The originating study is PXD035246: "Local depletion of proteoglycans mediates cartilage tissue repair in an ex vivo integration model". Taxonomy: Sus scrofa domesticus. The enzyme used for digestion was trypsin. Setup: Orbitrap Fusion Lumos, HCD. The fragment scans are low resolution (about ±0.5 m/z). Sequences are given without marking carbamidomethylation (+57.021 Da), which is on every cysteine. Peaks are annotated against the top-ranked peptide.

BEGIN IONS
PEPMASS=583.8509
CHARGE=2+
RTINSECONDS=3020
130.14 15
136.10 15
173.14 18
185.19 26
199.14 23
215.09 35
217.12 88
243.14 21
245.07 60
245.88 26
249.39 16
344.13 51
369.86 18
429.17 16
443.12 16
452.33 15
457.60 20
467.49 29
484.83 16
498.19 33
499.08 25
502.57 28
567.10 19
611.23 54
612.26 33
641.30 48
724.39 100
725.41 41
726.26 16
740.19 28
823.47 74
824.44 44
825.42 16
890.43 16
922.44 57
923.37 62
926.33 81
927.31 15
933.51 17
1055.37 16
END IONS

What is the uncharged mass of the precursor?
The calculation (m/z − 1.00728) × 2 returns 1165.687 Da.

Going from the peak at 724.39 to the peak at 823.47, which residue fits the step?
The peaks are 99.08 apart, matching valine (V) with residue mass 99.07.

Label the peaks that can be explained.
724.39 y6; 217.12 a2; 823.47 y7; 245.07 b2; 922.44 y8; 611.23 y5; 344.13 b3; 824.44 y7 isotope; 725.41 y6 isotope; 498.19 y4; 185.19 y1; 443.12 b4

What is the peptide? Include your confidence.
MLVVLLQANR[Label:13C(6)15N(4)] - 99%

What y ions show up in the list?
y1, y4, y5, y6, y7 and y8.